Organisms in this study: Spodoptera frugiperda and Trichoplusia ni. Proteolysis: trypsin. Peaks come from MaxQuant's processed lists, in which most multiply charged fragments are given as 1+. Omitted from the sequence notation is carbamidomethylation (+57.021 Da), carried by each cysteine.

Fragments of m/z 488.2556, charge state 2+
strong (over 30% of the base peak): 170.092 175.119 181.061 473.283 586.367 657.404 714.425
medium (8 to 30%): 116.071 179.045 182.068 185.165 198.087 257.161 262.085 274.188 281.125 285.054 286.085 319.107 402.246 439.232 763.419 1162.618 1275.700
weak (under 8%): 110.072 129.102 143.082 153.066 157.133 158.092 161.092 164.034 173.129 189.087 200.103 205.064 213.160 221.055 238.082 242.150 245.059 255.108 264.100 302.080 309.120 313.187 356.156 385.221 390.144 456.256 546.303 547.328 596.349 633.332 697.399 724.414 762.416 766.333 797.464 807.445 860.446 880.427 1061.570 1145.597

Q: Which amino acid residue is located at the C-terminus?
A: It is arginine (R).

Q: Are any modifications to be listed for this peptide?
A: Yes, it is modified: oxidation on M2.

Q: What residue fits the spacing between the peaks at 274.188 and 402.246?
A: The observed gap, 128.058, agrees with the residue mass of glutamine (Q), 128.059.

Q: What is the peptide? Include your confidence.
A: NM(ox)GALAQVR
Match confidence: 99%

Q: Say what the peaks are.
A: {"y1-NH3": 158.092, "y1": 175.119, "b2-CH4SO": 198.087, "int(AQ)": 200.103, "int(M(ox)G)": 205.064, "int(GAL)": 242.150, "b2-NH3": 245.059, "b3-CH4SO": 255.108, "y2-NH3": 257.161, "b2": 262.085, "y2": 274.188, "b3-NH3": 302.080, "int(LAQ)": 313.187, "b3": 319.107, "y3-NH3": 385.221, "b4": 390.144, "y3": 402.246, "b5-CH4SO": 439.232, "y4-NH3": 456.256, "y4": 473.283, "y5": 586.367, "y6": 657.404, "y7-NH3": 697.399, "y7": 714.425, "y8-CH4SO": 797.464}

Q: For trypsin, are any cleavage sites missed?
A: Count: 0.

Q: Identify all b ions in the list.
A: b2, b3 and b4.

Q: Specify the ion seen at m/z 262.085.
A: Ion: b2. m/z: 262.085. Corresponds to the first 2 residues (NM), charge 1+.